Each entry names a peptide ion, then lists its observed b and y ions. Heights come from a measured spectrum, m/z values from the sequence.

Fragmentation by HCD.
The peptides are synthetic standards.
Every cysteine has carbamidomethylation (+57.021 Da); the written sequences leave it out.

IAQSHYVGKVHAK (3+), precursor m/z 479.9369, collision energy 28
662.860 | 100 y12^2+
627.341 | 50 y11^2+
563.312 | 22 y10^2+
185.128 | 17 b2
519.796 | 10 y9^2+
639.394 | 8 y6
901.525 | 5 y8
738.462 | 3 y7
537.278 | 3 b5
355.209 | 3 y3
646.349 | 2 b12^2+
147.113 | 2 y1
313.187 | 2 b3
218.150 | 2 y2

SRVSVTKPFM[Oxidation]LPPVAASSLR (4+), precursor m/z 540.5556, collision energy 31
631.850 | 100 b11^2+
604.341 | 69 y6
462.267 | 45 y4
533.304 | 42 y5
575.308 | 35 b10^2+
383.874 | 24 b10^3+
778.437 | 23 b14^2+
800.462 | 14 y8
453.920 | 12 b12^3+
813.955 | 11 b15^2+
375.235 | 11 y3
680.376 | 11 b12^2+
175.119 | 10 y1
703.410 | 10 y7
630.357 | 9 b6
449.261 | 8 y9^2+
529.309 | 8 b5
501.790 | 7 b9^2+
765.429 | 6 y14^2+
421.569 | 5 b11^3+
400.735 | 4 y8^2+
486.271 | 4 b13^3+
267.156 | 4 y5^2+
701.382 | 3 y13^2+
288.203 | 3 y2
897.515 | 2 y9
231.637 | 2 y4^2+

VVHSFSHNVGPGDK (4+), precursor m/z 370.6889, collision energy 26
454.722 | 100 b8^2+
460.893 | 81 y13^3+
416.214 | 69 y4
427.871 | 59 y12^3+
473.235 | 57 y5
319.161 | 53 y3
572.773 | 49 y11^2+
532.767 | 40 b10^2+
397.701 | 36 b7^2+
303.484 | 35 b8^3+
208.611 | 34 y4^2+
147.113 | 28 y1
455.723 | 26 y9^2+
504.257 | 18 b9^2+
572.304 | 15 y6
336.203 | 15 b3
262.140 | 14 y2
686.347 | 13 y7
641.302 | 8 y12^2+
412.206 | 7 y8^2+
199.144 | 7 b2
529.257 | 5 y10^2+
657.336 | 5 b6
355.514 | 4 b10^3+
794.394 | 3 b7
336.507 | 3 b9^3+
910.438 | 2 y9
304.151 | 2 y9^3+
265.470 | 2 b7^3+
168.605 | 2 b3^2+
423.235 | 2 b4
823.406 | 2 y8
609.804 | 2 b12^2+
908.437 | 1 b8

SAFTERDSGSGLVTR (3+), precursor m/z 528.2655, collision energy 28
712.860 | 100 y13^2+
639.326 | 56 y12^2+
159.076 | 14 b2
588.802 | 14 y11^2+
375.235 | 9 y3
545.341 | 6 y5
748.379 | 6 y14^2+
524.281 | 3 y10^2+
276.167 | 3 y2
689.394 | 3 y7
632.373 | 3 y6
306.145 | 2 b3
488.319 | 2 y4
951.417 | 1 b9
776.426 | 1 y8
175.119 | 1 y1
1095.470 | 1 b11
407.193 | 1 b4
244.663 | 1 y4^2+
316.690 | 1 y6^2+
1038.449 | 1 b10
692.336 | 1 b6
891.453 | 1 y9
807.363 | 1 b7
273.174 | 1 y5^2+
604.781 | 1 b12^2+
188.121 | 1 y3^2+
894.395 | 1 b8
548.239 | 1 b11^2+
1208.554 | 1 b12
519.728 | 1 b10^2+

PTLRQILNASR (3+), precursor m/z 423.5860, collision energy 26
586.349 | 100 y10^2+
535.825 | 43 y9^2+
447.231 | 42 y4
355.221 | 19 b6^2+
560.315 | 16 y5
709.436 | 13 b6
298.679 | 10 b5^2+
596.352 | 10 b5
333.188 | 8 y3
411.763 | 7 b7^2+
479.283 | 5 y8^2+
199.108 | 5 b2
262.151 | 3 y2
468.785 | 3 b8^2+
175.119 | 3 y1
822.520 | 2 b7
673.399 | 2 y6
280.661 | 2 y5^2+
468.293 | 1 b4
224.119 | 1 y4^2+
234.650 | 1 b4^2+
801.458 | 1 y7
504.303 | 1 b9^2+
167.098 | 1 y3^2+
337.203 | 1 y6^2+